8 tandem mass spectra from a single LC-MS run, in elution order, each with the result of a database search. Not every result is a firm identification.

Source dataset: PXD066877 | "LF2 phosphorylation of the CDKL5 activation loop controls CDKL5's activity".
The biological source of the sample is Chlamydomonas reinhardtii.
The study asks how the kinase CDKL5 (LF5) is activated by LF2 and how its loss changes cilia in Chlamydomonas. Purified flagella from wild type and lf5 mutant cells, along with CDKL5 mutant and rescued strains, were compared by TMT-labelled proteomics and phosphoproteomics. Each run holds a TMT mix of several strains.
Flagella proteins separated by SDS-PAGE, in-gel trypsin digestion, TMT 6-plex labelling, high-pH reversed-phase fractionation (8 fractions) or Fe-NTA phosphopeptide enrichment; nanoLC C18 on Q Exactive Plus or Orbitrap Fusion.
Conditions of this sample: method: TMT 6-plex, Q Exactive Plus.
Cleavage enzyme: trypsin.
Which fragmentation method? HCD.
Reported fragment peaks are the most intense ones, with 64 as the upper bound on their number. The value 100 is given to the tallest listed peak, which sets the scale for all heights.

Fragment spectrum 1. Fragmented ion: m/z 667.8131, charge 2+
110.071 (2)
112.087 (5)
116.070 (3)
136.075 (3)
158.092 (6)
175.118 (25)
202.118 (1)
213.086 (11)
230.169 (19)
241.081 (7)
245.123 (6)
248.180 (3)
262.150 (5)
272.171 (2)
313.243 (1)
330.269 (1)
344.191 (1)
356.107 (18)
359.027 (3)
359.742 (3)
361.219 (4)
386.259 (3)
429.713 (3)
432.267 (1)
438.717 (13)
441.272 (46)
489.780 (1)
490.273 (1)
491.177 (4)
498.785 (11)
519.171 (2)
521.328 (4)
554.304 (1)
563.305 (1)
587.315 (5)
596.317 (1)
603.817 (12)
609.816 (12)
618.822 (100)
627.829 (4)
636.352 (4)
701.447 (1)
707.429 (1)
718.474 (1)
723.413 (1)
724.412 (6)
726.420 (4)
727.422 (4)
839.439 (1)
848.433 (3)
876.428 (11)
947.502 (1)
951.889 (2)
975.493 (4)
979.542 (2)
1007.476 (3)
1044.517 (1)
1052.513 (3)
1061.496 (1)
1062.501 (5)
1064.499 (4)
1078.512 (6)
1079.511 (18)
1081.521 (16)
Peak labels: y1 +R = 175.12; y2 +S = 262.15; y3 +V = 361.22; y4 +K(tmt) = 718.47; y4++ = 359.74; y5++ +Y = 441.27; y6++ +D = 498.79; y7++ +E = 563.31; y1-NH3 = 158.09; y2-NH3 = 245.12; y3-NH3 = 344.19; y4-NH3 = 701.45; y5-H2O++ = 432.27; y6-NH3 = 979.54; y6-H2O++ = 489.78; y6-NH3++ = 490.27; y7-H2O++ = 554.30; b2-H3PO4 = 241.08; b3-H3PO4 = 356.11; b4-H3PO4 = 519.17; b5-H3PO4 = 876.43; b5-H3PO4++ = 438.72; b6-H3PO4 = 975.49; parent-H3PO4++ = 618.82; int. YK(tmt) = 521.33; int. DYK(tmt) = 636.35; int. YK(tmt)VS = 707.43; imm R-NH3 = 112.09; imm Y = 136.08; tag ion = 230.17
Proposed sequence: (ac)-S(ph)EDYK(tmt)VSR (0.99)
Molecular formula: C51[13C]4H89N13[15N]O22P
Error: -0.1 ppm
Source protein: Uncharacterized protein (CHLRE_12g508100v5, A8IK96)
Protein's organism: Chlamydomonas reinhardtii

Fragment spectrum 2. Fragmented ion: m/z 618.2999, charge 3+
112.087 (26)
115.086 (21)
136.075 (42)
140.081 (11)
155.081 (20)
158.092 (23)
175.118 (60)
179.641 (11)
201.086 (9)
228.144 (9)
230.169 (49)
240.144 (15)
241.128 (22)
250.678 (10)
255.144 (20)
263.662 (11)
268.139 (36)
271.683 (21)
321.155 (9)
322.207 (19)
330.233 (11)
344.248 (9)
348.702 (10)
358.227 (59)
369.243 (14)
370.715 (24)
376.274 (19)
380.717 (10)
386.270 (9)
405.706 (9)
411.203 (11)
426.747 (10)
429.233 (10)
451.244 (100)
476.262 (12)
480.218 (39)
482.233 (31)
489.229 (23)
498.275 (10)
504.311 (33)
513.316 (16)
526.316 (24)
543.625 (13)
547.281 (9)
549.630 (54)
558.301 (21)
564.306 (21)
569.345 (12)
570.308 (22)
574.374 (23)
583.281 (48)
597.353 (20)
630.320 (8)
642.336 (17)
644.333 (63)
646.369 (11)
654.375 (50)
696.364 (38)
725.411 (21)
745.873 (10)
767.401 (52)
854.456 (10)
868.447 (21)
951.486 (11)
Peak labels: y1 +R = 175.12; y4 +SGY = 482.23; y5 +T = 583.28; y6 +L = 696.36; y7 +A = 767.40; y8 +T = 868.45; b1 +(tmt)-R = 386.27; y1-NH3 = 158.09; y2-NH3 = 321.16; y9-CH4SO = 951.49; b4-NH3 = 654.38; b5-H3PO4++ = 370.72; imm R-NH3 = 112.09; imm Y = 136.08; tag ion = 230.17
Proposed sequence: (tmt)-RPSTS(ph)M(ox)TALTSGYR (0.50) or (tmt)-RPST(ph)SM(ox)TALTSGYR (0.25) or (tmt)-RPS(ph)TSM(ox)TALTSGYR (0.20)
These differ only in where the modification sits.
Source protein: Kinesin motor domain-containing protein (CHLRE_12g546100v5, A0A2K3D6I6)
Protein's organism: Chlamydomonas reinhardtii

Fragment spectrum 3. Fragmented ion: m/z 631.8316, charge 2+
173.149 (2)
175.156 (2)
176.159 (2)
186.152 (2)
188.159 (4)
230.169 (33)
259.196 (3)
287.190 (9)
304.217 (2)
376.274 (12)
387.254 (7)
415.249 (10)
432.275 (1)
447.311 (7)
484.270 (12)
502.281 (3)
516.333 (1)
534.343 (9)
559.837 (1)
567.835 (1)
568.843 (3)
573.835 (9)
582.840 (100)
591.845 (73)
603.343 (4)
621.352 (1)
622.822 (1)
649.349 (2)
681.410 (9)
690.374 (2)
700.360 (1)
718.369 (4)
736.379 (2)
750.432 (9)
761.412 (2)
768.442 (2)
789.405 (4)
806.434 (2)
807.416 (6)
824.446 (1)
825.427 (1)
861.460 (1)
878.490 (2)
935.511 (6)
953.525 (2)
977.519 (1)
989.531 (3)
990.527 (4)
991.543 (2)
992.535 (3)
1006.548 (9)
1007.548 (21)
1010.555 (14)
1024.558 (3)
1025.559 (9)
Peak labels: y1 +K(tmt) = 376.27; y2 +A = 447.31; y3 +S = 534.34; y4 +F = 681.41; b1 +(tmt)-G = 287.19; b2 +Q = 415.25; y3-H2O = 516.33; y5-H3PO4 = 750.43; y6-H3PO4 = 878.49; b3-H3PO4 = 484.27; b5-H3PO4 = 718.37; b6-H3PO4 = 789.41; a1 = 259.20; a2 = 387.25; parent-H3PO4++ = 582.84; parent-H2O++ = 622.82; tag ion = 230.17
Proposed sequence: (tmt)-GQS(ph)FSAK(tmt) (0.85) or (tmt)-GQSFS(ph)AK(tmt) (0.15)
These differ only in where the modification sits.
Molecular formula: C47[13C]8H90N11[15N]2O18P
Error: +1.0 ppm
Source protein: Uncharacterized protein (CHLRE_12g486650v5, A0A2K3D2F4)
Protein's organism: Chlamydomonas reinhardtii

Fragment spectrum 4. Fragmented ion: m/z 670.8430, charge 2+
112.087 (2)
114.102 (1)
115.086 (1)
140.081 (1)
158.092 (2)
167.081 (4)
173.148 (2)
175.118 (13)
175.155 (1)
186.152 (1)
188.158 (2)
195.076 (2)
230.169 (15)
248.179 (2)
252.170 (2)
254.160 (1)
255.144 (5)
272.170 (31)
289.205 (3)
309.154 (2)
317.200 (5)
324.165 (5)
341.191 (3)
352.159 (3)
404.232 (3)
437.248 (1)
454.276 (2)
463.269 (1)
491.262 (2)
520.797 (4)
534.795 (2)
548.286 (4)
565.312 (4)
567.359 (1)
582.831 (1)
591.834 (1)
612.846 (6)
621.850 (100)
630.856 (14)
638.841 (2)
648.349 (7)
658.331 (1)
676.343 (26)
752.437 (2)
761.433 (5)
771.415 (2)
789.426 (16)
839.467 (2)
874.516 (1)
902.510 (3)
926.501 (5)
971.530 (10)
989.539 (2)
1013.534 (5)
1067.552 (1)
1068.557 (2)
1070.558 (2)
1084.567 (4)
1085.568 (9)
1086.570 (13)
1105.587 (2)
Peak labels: y1 +R = 175.12; y2 +P = 272.17; b1 +(tmt)-S = 317.20; b2 +S = 404.23; b3 +S = 491.26; b4 +G = 548.29; b5 +Q = 676.34; b6 +L = 789.43; b7 +L = 902.51; y1-NH3 = 158.09; y2-H2O = 254.16; y2-NH3 = 255.14; y3-H3PO4 = 341.19; y4-H3PO4 = 454.28; y5-H3PO4 = 567.36; y5-H2O++ = 324.17; y7-H3PO4 = 752.44; y8-H3PO4 = 839.47; y9-H3PO4 = 926.50; b5-H2O = 658.33; b6-H2O = 771.42; b8-H3PO4 = 971.53; a1 = 289.21; a3 = 463.27; a5 = 648.35; a6 = 761.43; a7 = 874.52; parent-H3PO4++ = 621.85; imm R-NH3 = 112.09; tag ion = 230.17
Proposed sequence: (tmt)-SSSGQLLS(ph)PR (0.99)
Molecular formula: C50[13C]4H95N15[15N]O21P
Error: +1.1 ppm
Source protein: PAS domain-containing protein (CHLRE_17g698903v5, A0A2K3CNT5)
Protein's organism: Chlamydomonas reinhardtii

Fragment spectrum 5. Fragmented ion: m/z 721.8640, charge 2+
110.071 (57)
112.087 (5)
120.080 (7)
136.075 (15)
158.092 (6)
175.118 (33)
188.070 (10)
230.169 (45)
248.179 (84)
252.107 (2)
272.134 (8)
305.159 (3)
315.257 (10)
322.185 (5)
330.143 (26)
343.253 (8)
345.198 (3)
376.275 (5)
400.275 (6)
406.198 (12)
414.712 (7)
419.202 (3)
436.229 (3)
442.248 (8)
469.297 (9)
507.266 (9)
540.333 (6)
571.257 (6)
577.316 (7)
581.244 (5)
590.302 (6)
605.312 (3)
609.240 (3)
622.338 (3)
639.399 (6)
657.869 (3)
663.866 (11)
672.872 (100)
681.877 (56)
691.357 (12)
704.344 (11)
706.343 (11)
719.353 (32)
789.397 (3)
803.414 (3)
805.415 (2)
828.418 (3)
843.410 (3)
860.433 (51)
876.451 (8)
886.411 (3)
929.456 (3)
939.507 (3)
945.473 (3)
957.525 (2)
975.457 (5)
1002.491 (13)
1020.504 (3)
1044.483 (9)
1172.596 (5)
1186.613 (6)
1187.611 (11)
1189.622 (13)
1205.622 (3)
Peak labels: y1 +R = 175.12; y7 = 706.34; y8 +V = 805.42; y9 +A = 876.45; b1 +(tmt)-L = 343.25; b2 +G = 400.28; y1-NH3 = 158.09; y2-NH3 = 272.13; y10-H3PO4 = 945.47; y11-H3PO4 = 1002.49; b3-H3PO4 = 469.30; b4-H3PO4 = 540.33; b5-H3PO4 = 639.40; b9-H3PO4 = 957.53; a1 = 315.26; parent-H3PO4++ = 672.87; imm R-NH3 = 112.09; tag ion = 230.17
Proposed sequence: (tmt)-LGS(ph)AVGSSSVNR (0.99)
Molecular formula: C53[13C]4H101N17[15N]O23P
Error: +0.4 ppm
Source protein: EF-hand domain-containing protein (CHLRE_03g144607v5, A0A2K3DV58)
Protein's organism: Chlamydomonas reinhardtii

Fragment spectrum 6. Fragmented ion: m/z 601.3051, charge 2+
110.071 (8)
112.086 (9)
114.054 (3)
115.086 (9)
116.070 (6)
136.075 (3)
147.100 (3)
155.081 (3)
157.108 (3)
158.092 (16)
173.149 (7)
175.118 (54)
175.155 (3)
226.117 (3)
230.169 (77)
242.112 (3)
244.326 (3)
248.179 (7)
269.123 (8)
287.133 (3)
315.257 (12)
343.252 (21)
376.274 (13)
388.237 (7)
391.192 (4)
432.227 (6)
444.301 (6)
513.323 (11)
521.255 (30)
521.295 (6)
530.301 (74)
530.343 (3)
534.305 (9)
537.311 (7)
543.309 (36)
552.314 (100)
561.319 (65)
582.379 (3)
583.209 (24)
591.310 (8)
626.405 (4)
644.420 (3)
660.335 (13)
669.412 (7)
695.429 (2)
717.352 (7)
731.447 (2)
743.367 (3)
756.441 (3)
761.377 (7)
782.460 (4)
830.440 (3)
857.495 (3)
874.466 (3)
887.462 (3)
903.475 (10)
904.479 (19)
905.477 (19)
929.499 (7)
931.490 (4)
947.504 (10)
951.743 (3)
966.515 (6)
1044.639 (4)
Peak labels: y1 +R = 175.12; y3 +SE = 391.19; y5 +LS = 591.31; b1 +(tmt)-L = 343.25; b2 +T = 444.30; y1-H2O = 157.11; y1-NH3 = 158.09; y2-NH3 = 287.13; y7-H3PO4 = 761.38; b3-H3PO4 = 513.32; b4-H3PO4 = 626.41; a1 = 315.26; parent-H3PO4++ = 552.31; imm R-NH3 = 112.09; tag ion = 230.17
Proposed sequence: (tmt)-LTS(ph)LSSER (0.80) or (tmt)-LTSLS(ph)SER (0.10) or (tmt)-LTSLSS(ph)ER (0.05)
These differ only in where the modification sits.
Source protein: Ion transport domain-containing protein (CHLRE_07g334300v5, A0A2K3DK55)
Protein's organism: Chlamydomonas reinhardtii

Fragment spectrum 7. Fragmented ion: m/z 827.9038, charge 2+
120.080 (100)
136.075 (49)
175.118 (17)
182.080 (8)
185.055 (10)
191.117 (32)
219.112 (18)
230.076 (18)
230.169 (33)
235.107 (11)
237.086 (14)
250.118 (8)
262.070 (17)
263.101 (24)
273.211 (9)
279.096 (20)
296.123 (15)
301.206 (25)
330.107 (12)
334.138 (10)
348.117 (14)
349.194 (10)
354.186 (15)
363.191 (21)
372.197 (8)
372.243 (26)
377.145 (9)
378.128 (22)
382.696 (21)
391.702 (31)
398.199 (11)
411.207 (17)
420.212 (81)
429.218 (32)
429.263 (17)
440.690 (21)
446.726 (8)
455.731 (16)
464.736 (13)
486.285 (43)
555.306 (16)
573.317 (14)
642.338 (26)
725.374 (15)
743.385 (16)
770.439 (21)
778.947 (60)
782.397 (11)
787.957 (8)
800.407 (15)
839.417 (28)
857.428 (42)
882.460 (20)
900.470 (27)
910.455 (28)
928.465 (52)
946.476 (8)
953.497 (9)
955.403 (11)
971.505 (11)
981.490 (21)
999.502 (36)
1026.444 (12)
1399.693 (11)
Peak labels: y1 +R = 175.12; y3-H2O = 372.20; imm Y = 136.08; tag ion = 230.17
Proposed sequence: (tmt)-NST(ph)LTLYYSQR (0.15) or (tmt)-NS(ph)TLTLYYSQR (0.15) or (tmt)-NSTLTLYYS(ph)QR (0.10) or (tmt)-NSTLT(ph)LYYSQR (0.05)
These differ only in where the modification sits.

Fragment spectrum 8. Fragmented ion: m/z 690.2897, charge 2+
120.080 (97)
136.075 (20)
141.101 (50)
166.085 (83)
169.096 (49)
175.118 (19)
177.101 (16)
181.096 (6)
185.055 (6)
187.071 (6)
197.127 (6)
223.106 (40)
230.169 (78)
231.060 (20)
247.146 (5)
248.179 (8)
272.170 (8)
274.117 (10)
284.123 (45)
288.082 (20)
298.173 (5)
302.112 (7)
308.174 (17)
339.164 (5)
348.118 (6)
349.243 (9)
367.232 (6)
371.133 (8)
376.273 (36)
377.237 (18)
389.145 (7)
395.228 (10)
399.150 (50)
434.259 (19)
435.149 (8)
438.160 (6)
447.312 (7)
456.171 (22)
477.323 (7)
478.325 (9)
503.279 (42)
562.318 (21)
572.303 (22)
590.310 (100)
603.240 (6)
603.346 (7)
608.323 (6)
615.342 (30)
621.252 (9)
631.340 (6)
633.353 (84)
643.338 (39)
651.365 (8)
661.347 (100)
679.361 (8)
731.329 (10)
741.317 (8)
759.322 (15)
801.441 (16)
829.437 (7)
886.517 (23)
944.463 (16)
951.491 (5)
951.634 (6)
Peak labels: y1 +F = 166.09; y2 +G = 223.11; y6 = 621.25; b1 +(tmt)-F = 377.24; b2 +G = 434.26; b5 +S(ph)SA = 759.32; y4-H2O = 435.15; y6-H2O = 603.24; b3-H3PO4 = 503.28; b4-H3PO4 = 590.31; b5-H3PO4 = 661.35; b5-H2O = 741.32; b7-H3PO4 = 829.44; b8-H3PO4 = 944.46; a1 = 349.24; a5 = 731.33; int. PAD = 284.12; int. DDG = 288.08; int. PADD = 399.15; int. PADDG = 456.17; imm F = 120.08; tag ion = 230.17
Proposed sequence: (tmt)-FGS(ph)SAPADDGF (0.95)
Molecular formula: C55[13C]4H84N12[15N]O23P
Error: +0.2 ppm
Source protein: Uncharacterized protein (CHLRE_09g389150v5, A0A2K3DDM6)
Protein's organism: Chlamydomonas reinhardtii